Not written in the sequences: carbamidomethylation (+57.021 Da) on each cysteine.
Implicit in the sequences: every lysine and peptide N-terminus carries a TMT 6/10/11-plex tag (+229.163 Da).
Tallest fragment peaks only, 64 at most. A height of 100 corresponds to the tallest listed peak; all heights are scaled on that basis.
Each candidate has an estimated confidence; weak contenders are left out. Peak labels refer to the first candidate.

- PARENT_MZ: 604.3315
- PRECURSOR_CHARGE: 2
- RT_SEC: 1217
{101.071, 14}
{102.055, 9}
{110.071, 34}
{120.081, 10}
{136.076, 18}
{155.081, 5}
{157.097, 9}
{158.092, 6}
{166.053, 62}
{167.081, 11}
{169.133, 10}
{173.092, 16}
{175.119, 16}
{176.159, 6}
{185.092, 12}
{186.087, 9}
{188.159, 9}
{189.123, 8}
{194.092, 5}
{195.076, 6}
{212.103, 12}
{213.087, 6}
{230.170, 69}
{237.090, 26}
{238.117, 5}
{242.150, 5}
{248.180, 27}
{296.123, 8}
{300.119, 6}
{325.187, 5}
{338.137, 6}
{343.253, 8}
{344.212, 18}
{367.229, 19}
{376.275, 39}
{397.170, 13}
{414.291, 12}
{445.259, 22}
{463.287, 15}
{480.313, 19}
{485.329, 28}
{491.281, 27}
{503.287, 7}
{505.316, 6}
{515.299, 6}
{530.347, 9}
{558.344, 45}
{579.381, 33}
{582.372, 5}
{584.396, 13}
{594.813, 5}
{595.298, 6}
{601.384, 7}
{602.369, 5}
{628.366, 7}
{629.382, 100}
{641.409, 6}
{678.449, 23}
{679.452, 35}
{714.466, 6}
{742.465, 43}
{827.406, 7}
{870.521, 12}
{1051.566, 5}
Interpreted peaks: 101.071 imm(Q); 102.055 y1-CH4SO; 166.053 y1; 173.092 y2-CH4SO; 230.170 intact tag; 237.090 y2; 338.137 y3; 445.259 b3; 530.347 a4; 558.344 b4; 601.384 a5; 629.382 b5; 714.466 a6; 742.465 b6; 870.521 b7
Best hit: GSALALQTAM[+15.9949], probability 99%
Modifications: oxidation on M10
Chemical formula: C48[13C]4H91N12[15N]O17S
Precursor error: +0.3 ppm
Share of listed intensity explained: 42%
Taxon: Gallus gallus
Neutral mass: 1206.648 Da
Specificity: one end was not made by the enzyme
Residues the ladder does not order: G1-A3

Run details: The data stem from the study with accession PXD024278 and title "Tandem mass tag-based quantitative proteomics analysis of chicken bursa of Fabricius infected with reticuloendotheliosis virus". The origin of the sample is Gallus gallus. Bursa ground in liquid nitrogen, TCA/acetone precipitation, SDS lysis, trypsin digestion, TMT labelling and pooling, high-pH reversed-phase fractionation into 6 fractions; nanoLC (EASY-nLC 1000) Q Exactive Plus DDA. Sample conditions: strain: specific-pathogen-free chicken; material: bursa of Fabricius; fraction: 5. The sample was digested using trypsin. Instrument used: Q Exactive Plus. Fragmentation used: HCD.